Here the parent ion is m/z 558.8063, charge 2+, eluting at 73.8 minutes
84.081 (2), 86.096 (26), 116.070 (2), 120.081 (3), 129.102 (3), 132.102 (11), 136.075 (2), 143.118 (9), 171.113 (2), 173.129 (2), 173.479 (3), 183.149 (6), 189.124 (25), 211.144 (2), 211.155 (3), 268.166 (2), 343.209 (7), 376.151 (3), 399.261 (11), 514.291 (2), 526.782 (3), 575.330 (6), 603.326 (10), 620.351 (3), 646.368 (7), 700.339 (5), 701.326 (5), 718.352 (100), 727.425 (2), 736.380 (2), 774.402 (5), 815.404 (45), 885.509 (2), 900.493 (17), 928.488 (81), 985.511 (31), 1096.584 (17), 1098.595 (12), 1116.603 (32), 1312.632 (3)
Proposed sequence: RVSPYDPIGL - 99%
Modified residues: none
Formula: C51H81N13O15
Theoretical neutral mass: 1115.5975 Da
Error: +0.5 ppm
Share of listed intensity explained: 85%
Source protein: Serine/threonine-protein kinase VRK3 (VRK3, Q8IV63)
Protein positions: 461-470
Matched peaks:
* 86.096 = imm. L/I
* 132.102 = y1
* 136.075 = imm. Y
* 171.113 = y2-H2O
* 183.149 = internal PI-CO
* 189.124 = y2
* 211.144 = internal PI
* 268.166 = internal PIG
* 343.209 = b3
* 376.151 = internal PYD
* 399.261 = y4
* 514.291 = y5
* 575.330 = a5
* 603.326 = b5
* 700.339 = b6-H2O
* 701.326 = b6-NH3
* 718.352 = b6
* 774.402 = y7
* 815.404 = b7
* 900.493 = a8
* 928.488 = b8
* 985.511 = b9
* 1116.603 = precursor

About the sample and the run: The sample derives from Homo sapiens. Experimental condition: run type: fraction series; strain: SK-N-MC expressing HLA-A*02:01; material: cells; health: Ewing sarcoma; treatment: untreated; extract: HLA class I peptides (bb7.2 immunoprecipitation); fraction: 4. The peptides were not produced by a protease digestion step. The data come from Orbitrap Fusion.